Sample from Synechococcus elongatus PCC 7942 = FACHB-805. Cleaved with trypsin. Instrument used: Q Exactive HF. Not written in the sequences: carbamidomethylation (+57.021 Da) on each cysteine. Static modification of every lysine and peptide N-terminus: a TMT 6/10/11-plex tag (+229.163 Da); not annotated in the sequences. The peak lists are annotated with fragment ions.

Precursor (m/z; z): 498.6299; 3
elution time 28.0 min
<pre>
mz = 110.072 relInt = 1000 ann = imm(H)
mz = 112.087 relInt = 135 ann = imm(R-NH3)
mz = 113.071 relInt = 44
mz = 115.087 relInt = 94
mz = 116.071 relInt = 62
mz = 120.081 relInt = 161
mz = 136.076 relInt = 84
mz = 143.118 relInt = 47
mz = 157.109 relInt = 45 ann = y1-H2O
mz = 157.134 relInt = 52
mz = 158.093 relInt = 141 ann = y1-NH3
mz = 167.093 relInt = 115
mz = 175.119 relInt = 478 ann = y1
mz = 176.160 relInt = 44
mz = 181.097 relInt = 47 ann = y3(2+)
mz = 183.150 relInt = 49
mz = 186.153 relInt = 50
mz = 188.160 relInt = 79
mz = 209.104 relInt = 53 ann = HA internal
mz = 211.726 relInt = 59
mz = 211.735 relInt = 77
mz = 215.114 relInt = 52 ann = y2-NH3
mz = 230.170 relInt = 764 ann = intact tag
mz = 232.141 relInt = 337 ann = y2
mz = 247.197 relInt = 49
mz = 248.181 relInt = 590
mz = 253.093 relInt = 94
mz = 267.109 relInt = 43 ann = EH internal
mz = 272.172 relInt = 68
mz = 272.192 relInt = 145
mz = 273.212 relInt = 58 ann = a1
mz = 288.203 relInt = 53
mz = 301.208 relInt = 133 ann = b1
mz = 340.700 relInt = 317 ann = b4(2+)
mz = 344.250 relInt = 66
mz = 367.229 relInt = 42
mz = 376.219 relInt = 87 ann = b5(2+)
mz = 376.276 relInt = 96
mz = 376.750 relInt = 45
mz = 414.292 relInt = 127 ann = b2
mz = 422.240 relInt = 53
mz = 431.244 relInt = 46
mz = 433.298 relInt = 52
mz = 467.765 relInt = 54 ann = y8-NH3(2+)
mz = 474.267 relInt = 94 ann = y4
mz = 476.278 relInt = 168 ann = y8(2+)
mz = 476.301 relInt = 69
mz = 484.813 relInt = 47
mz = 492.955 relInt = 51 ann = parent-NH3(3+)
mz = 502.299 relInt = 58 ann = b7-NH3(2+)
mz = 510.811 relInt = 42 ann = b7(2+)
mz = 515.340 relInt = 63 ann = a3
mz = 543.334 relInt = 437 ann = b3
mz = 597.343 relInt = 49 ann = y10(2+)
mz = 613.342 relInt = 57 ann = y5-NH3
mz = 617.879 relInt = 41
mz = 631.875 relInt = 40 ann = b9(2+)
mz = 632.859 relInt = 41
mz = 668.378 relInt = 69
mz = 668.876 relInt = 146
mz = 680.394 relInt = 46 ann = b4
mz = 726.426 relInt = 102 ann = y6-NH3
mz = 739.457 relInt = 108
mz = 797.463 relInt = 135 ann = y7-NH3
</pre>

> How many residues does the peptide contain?
Residues: 11.

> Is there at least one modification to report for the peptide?
None.

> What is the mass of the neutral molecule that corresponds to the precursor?
1492.868 Da, where the mass equals 3 times (m/z − 1.00728).

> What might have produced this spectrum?
AIEHALRLEGR - 0.99

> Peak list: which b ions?
b1, b2, b3, b4, b5, b7 and b9.

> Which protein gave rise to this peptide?
Isocitrate dehydrogenase [NADP] (Synpcc7942_1719, Q31MH0), residues 218 to 228; it is shared, with other genes numbering 1.

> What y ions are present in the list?
y1, y2, y3, y4, y8 and y10.

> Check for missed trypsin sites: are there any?
Yes, 1; the enzyme did not cut after R7.